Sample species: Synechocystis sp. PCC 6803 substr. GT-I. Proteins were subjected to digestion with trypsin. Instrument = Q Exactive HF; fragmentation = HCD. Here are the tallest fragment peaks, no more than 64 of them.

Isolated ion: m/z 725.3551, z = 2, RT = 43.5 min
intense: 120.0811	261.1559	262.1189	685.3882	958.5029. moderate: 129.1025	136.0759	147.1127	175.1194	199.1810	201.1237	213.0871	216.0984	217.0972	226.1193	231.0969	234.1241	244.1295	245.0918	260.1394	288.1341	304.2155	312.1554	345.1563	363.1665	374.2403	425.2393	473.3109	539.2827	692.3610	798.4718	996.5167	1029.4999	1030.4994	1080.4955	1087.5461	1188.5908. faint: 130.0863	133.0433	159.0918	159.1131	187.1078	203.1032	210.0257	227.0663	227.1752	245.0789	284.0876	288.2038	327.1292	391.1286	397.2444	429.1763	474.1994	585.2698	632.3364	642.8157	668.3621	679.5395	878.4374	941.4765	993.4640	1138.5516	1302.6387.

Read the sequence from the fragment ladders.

At charge 2+, a precursor m/z of 725.3551 gives a neutral mass of 1448.696 Da.

Reading from the C-terminal end, the y series starts at water plus a proton (19.018):
y1 147.1127: +128.0949 = K
y2 261.1559: +114.0432 = N
y3 374.2403: +113.0844 = L/I
y4 473.3109: +99.0706 = V
y6 685.3882: +212.0773 = a gap that could be D + P
y7 798.4718: +113.0836 = L/I
y8 958.5029: +160.0311 = C(+57.02)
y9 1087.5461: +129.0432 = E
y10 1188.5908: +101.0447 = T
y11 1302.6387: +114.0479 = N
Step from the final y ion to the whole peptide (MH+): 147.06 = F

Reading the b ions from the N-terminus, with a proton (1.007) as the start:
b2 262.1189: +261.1116 = a gap that could be F + N
b3 363.1665: +101.0476 = T

What the steps support is FNTEC[+57.0215]L[gap 212.0773]VLNK; they leave the rest open. Leu and Ile weigh the same, so both are written L.

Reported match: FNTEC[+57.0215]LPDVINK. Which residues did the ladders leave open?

Gap 212.0773 -> PD (212.080)
Peptide mass: 1448.697 Da (calculated).

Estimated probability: 99%
Peaks accounted for: 120.0811 is imm. F, 129.1025 is y1-H2O, 130.0863 is y1-NH3, 133.0433 is imm. C(cam), 147.1127 is y1, 203.1032 is int(TE-CO), 213.0871 is int(PD), 216.0984 is int(NT), 231.0969 is int(TE), 234.1241 is a2, 244.1295 is y2-NH3, 245.0918 is b2-NH3, 261.1559 is y2, 262.1189 is b2, 312.1554 is int(PDV), 345.1563 is b3-H2O, 363.1665 is b3, 374.2403 is y3, 391.1286 is int(TEC[+57.0215]), 425.2393 is int(LPDV), 473.3109 is y4, 474.1994 is b4-H2O, 539.2827 is int(PDVIN), 642.8157 is y11-H2O^2+, 668.3621 is y6-NH3, 685.3882 is y6, 798.4718 is y7, 941.4765 is y8-NH3, 958.5029 is y8, 1087.5461 is y9, 1188.5908 is y10, 1302.6387 is y11